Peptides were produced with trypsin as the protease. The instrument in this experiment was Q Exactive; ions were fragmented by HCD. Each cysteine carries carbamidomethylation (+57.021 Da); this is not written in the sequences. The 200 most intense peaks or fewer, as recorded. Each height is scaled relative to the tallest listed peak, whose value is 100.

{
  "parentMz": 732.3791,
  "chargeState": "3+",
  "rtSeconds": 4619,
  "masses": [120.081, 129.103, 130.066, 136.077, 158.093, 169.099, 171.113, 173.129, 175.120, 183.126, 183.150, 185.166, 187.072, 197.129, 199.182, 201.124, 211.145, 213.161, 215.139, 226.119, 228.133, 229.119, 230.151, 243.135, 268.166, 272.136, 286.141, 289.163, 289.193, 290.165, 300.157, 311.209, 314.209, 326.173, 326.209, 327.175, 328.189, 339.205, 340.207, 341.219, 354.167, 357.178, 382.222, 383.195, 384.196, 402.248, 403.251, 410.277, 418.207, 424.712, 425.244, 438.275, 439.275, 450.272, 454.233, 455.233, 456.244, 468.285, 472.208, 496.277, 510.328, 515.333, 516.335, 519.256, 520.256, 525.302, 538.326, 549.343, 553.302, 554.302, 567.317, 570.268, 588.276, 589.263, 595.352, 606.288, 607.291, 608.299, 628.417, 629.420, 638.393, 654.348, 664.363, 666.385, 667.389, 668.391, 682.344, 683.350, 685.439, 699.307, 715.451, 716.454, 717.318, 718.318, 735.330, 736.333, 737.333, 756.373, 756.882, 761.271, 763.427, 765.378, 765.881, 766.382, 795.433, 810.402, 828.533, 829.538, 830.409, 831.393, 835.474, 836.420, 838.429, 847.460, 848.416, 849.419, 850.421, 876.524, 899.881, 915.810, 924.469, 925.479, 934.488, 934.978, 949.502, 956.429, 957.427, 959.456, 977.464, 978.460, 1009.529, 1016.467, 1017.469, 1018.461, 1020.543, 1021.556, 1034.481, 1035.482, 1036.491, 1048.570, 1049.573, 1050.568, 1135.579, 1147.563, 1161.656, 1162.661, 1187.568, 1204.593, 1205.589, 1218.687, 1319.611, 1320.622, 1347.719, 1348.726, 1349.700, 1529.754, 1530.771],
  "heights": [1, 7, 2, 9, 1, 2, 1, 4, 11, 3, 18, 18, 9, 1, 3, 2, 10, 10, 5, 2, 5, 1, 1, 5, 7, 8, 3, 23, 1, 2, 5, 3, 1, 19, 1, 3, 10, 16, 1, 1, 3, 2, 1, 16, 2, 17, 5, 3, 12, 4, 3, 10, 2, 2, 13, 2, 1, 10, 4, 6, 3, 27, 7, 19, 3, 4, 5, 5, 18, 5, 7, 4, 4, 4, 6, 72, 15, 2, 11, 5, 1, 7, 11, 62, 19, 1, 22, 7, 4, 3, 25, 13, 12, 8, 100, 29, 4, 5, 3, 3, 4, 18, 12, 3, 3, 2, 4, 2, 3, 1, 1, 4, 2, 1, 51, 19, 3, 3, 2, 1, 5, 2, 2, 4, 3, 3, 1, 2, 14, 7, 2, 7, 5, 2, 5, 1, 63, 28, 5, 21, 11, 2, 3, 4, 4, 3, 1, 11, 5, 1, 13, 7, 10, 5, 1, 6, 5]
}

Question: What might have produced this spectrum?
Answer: VIDPLGAPIDGLGEIESTENR (confident, 99%)

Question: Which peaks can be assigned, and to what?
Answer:
158.093: y1-NH3
169.099: int AP
171.113: int LG
175.120: y1
183.150: int PL-CO
185.166: a2
187.072: int GE
201.124: int ID-CO
211.145: int PL
213.161: b2
215.139: int EI-CO
226.119: int GAP
229.119: int ID
243.135: int EI
268.166: int PLG
272.136: y2-NH3
286.141: int IDG
289.163: y2
290.165: y2 isotope
300.157: int LGE
326.173: int IDP
327.175: int IDP isotope
328.189: b3
339.205: int PLGA
340.207: int PLGA isotope
357.178: int GLGE
383.195: int DPLG
384.196: int DPLG isotope
418.207: y3
424.712: y7++
425.244: b4
496.277: int PIDGL
510.328: a5
519.256: y4
520.256: y4 isotope
538.326: b5
549.343: int PLGAPI
553.302: int PIDGLG
554.302: int PIDGLG isotope
588.276: y5-H2O
589.263: y5-NH3
595.352: b6
606.288: y5
607.291: y5 isotope
608.299: y5 2nd isotope
638.393: a7
666.385: b7
667.389: b7 isotope
668.391: b7 2nd isotope
717.318: y6-H2O
718.318: y6-H2O isotope
735.330: y6
736.333: y6 isotope
737.333: y6 2nd isotope
756.373: y14-H2O++
765.378: y14++
765.881: y14++ isotope
766.382: y14++ 2nd isotope
830.409: y7-H2O
831.393: y7-NH3
848.416: y7
849.419: y7 isotope
850.421: y7 2nd isotope
876.524: b9
959.456: y8-H2O
977.464: y8
978.460: y8 isotope
1016.467: y9-H2O
1017.469: y9-H2O isotope
1034.481: y9
1035.482: y9 isotope
1036.491: y9 2nd isotope
1048.570: b11
1049.573: b11 isotope
1050.568: b11 2nd isotope
1147.563: y10
1161.656: b12
1162.661: b12 isotope
1187.568: y11-NH3
1204.593: y11
1205.589: y11 isotope
1218.687: b13
1319.611: y12
1320.622: y12 isotope
1347.719: b14
1348.726: b14 isotope
1529.754: y14
1530.771: y14 isotope

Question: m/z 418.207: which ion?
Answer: m/z 418.207 is y3: the last 3 residues (ENR), charge 1+.

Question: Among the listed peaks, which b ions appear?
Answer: b2, b3, b4, b5, b6, b7, b9, b11, b12, b13 and b14.

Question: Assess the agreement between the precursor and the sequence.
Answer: A theoretical m/z of 732.3779 puts the error at +1.7 ppm.